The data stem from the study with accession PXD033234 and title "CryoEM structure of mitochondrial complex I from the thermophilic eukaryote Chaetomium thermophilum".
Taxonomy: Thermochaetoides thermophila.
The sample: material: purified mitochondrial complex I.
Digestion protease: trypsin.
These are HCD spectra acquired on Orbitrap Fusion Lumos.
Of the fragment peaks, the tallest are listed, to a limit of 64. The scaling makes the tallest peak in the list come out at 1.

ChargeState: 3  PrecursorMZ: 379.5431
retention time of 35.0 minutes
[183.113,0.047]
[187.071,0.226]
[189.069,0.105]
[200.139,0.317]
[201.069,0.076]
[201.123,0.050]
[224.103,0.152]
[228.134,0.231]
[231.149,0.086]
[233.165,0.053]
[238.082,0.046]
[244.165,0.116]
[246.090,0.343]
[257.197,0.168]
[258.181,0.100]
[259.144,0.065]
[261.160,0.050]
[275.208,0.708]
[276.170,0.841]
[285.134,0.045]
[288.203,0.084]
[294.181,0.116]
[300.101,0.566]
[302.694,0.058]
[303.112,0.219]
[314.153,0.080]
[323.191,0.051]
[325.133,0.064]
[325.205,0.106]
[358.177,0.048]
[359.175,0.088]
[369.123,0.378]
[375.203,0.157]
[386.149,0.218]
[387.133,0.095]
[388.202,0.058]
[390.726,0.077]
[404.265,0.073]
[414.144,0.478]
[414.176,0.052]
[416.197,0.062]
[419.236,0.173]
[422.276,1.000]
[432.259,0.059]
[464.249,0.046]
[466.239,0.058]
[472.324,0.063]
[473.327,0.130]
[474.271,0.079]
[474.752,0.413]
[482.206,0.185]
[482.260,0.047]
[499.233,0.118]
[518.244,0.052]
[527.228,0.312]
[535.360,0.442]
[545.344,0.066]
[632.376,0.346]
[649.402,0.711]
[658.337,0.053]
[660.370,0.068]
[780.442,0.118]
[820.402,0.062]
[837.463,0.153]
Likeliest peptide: GIEGMNIFKK (confident)
Modifications: none
Mass error: +1.3 ppm
Share of listed intensity explained: 44%
Backbone bonds with an ion: 6 of 9
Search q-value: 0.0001
Organism: Chaetomium thermophilum
Precursor neutral mass: 1135.607 Da
Interpreted peaks: {"y2": 275.208, "y3": 422.276, "y4": 535.360, "y5": 649.402, "y5^2": 325.205, "y6": 780.442, "y6^2": 390.726, "y7": 837.463, "y7^2": 419.236, "y2-18": 257.197, "y2-17": 258.181, "y3-18": 404.265, "y5-17": 632.376, "y8-18^2": 474.752, "internal-GMN": 303.112, "internal-MNI": 359.175, "internal-NIF": 375.203, "internal-GMNI": 416.197}